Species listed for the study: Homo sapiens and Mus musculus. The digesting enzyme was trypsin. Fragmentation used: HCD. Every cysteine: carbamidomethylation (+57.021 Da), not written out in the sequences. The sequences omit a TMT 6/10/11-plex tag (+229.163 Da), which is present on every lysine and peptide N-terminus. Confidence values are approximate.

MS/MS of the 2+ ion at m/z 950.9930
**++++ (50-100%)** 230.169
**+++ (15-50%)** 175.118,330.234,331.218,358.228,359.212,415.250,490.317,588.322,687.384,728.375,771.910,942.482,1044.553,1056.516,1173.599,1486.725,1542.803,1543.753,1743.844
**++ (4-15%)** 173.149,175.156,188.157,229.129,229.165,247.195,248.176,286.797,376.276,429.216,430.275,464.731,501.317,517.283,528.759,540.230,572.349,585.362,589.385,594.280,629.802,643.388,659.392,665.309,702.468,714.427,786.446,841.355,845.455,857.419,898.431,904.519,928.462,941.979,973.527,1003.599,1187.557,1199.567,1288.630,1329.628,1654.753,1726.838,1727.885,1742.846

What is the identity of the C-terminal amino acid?
It is arginine (R).

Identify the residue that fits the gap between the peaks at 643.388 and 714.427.
Measured gap 71.039 versus residue mass 71.037: a match to alanine (A).

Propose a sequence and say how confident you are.
QGPTDEAQMAAAAALAR
Reliability: high, 99%
Could also be: n/a

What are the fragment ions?
175.118 → y1
430.275 → y4
501.317 → y5
572.349 → y6
643.388 → y7
714.427 → y8
845.455 → y9
973.527 → y10
1044.553 → y11
1173.599 → y12
1288.630 → y13
1486.725 → y15
1543.753 → y16
358.228 → b1
415.250 → b2
728.375 → b5
857.419 → b6
928.462 → b7
1056.516 → b8
1187.557 → b9
1329.628 → b11
1726.838 → b16
229.129 → y2-NH3
330.234 → a1
941.979 → prec-H2O++
942.482 → prec-NH3++
230.169 → whole tag

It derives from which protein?
UBX domain-containing protein 6 (Ubxn6, Q99PL6, Mus musculus), residues 46 to 62.

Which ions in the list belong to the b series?
b1, b2, b5, b6, b7, b8, b9, b11 and b16.

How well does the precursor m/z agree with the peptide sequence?
The computed m/z is 950.9911; the error is therefore +2.0 ppm.

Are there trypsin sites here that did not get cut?
No.